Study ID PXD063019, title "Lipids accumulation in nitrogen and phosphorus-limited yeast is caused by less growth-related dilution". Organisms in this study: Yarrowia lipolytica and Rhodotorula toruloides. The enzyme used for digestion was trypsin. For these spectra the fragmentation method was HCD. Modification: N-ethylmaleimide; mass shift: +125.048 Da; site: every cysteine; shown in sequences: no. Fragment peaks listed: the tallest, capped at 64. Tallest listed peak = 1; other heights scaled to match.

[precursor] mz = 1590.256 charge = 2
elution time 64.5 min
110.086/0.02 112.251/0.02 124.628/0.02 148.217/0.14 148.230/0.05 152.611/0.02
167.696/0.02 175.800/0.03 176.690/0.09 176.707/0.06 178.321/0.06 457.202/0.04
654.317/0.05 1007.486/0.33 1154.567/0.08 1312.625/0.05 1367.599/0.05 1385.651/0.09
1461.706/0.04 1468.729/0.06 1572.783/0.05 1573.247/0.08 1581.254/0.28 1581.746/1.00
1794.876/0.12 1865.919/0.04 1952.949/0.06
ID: QEQAVQTAFSHSAPTQSNLFPGQASSAFSR
Confidence: probable
Modifications: none; Elemental formula: C137H207N41O47; Intensity explained: 75%; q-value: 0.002; Order not fixed by the main ion series: Q1-E2, Q3-A4, Q6-H11, P14-Q16, S17-L19, P21-A24, S25-R30
Explained peaks:
- 457.202: b4
- 654.317: y6
- 1007.486: y10
- 1154.567: y11
- 1312.625: y25++
- 1385.651: b13
- 1461.706: y28++
- 1468.729: y14
- 1581.254: parent-H2O++
- 1581.746: parent-NH3++
- 1794.876: y17
- 1865.919: y18
- 1952.949: y19